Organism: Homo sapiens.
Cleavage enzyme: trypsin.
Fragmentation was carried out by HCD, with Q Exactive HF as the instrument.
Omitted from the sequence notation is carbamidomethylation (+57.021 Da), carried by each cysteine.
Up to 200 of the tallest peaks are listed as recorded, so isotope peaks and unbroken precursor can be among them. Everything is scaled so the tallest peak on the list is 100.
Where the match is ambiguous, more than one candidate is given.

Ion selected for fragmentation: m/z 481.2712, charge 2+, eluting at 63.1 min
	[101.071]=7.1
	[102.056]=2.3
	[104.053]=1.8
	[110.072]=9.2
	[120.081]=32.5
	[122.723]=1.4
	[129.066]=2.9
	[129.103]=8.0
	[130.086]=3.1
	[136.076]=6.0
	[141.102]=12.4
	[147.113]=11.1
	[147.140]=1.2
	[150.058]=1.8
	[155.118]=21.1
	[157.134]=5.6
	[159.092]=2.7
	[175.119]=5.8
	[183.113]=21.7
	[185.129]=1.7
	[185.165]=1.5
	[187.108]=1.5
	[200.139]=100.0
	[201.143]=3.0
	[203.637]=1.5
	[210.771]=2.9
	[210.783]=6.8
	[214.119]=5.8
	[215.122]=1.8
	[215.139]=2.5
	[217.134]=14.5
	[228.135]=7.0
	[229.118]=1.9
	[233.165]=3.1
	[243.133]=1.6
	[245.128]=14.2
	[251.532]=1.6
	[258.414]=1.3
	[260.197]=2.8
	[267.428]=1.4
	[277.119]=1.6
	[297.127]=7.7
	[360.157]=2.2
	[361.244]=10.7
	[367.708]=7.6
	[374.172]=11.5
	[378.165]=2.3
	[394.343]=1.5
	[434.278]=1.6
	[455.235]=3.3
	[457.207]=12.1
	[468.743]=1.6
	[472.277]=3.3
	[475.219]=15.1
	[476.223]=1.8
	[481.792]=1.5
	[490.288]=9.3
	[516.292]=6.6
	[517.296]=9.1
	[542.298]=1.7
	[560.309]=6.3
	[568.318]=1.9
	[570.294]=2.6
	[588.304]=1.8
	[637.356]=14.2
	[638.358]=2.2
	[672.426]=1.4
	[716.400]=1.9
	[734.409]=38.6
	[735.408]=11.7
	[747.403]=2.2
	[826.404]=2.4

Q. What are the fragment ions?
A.
147.113 → y1
260.197 → y2
361.244 → y3
490.288 → y4
637.356 → y5
734.409 → y6
367.708 → y6++
228.135 → b2
129.103 → y1-H2O
130.086 → y1-NH3
472.277 → y4-H2O
716.400 → y6-H2O
200.139 → a2
215.139 → int TL
217.134 → int PF-CO
245.128 → int PF
277.119 → int FE
360.157 → int FET-H2O
374.172 → int PFE
378.165 → int FET
475.219 → int PFET
588.304 → int PFETL
102.056 → Imm-E
120.081 → Imm-F
201.143 → a2 isotope
476.223 → int PFET isotope
638.358 → y5 isotope
735.408 → y6 isotope

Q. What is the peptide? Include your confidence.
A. NIPFETLK
Certainty: secure